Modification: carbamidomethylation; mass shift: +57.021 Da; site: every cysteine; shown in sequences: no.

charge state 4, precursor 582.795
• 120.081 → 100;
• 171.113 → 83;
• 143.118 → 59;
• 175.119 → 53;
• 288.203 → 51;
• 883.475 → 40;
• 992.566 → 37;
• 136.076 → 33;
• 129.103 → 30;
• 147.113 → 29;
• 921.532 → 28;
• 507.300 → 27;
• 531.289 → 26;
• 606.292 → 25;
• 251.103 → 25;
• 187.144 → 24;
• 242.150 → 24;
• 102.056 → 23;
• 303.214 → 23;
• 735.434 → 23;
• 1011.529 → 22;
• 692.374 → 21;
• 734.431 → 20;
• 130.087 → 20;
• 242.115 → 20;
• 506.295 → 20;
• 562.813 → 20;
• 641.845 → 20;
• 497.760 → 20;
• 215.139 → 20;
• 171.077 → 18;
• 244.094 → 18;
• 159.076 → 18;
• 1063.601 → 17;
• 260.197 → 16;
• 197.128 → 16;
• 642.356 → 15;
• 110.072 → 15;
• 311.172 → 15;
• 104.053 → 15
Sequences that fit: {"LTNENMEITSALQSEQHVKR": "90%"}
Calculated monoisotopic mass: 2327.1540 Da | Measured neutral mass: 2327.151 Da | Order not fixed by the main ion series: L1-T2, N3-I8, S10-A11, S14-V18
Peak annotations: 102.056 is E immonium, 104.053 is M immonium, 110.072 is H immonium, 175.119 is y1, 187.144 is a2, 197.128 is b2-H2O, 215.139 is b2, 303.214 is y2, 311.172 is b3-H2O, 497.760 is y8-NH3²⁺, 562.813 is y9²⁺, 641.845 is y11²⁺, 692.374 is y12²⁺, 883.475 is y7, 1011.529 is y8

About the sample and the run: Species sampled: Homo sapiens. Recorded for this sample: material: colon tissue; method: LC-MS/MS, Q Exactive HF. The proteins had been digested by trypsin. Fragmentation = HCD.